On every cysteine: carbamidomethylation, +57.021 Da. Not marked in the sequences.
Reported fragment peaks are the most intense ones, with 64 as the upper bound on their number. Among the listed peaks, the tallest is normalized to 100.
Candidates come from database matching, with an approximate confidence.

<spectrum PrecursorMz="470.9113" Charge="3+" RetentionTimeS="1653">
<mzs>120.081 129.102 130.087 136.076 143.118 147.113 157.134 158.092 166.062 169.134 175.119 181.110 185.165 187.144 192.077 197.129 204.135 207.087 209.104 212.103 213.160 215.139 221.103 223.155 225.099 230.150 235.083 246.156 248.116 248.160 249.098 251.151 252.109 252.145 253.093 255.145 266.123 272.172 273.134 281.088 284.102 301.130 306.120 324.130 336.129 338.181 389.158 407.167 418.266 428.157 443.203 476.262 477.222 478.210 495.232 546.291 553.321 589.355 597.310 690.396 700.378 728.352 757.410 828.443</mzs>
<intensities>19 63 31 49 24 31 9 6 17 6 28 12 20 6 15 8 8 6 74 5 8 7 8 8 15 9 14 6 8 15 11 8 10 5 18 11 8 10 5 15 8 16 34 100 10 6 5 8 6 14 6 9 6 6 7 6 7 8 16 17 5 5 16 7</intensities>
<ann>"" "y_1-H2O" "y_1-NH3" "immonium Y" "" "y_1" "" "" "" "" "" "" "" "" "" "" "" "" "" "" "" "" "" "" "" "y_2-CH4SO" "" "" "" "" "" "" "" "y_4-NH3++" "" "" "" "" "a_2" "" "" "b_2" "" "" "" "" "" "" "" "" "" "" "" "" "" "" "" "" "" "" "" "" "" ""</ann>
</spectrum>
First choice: YHQEPVHILM(ox)K (weak)

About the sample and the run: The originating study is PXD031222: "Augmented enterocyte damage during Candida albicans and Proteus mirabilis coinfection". Organisms in this study: Candida albicans and Proteus mirabilis HI4320. Conditions of this sample: strain: HI4320; medium: KBM cell culture medium; treatment: none (unconditioned medium); time: 5 h. Digestion was done with trypsin. Source instrument: Q Exactive HF.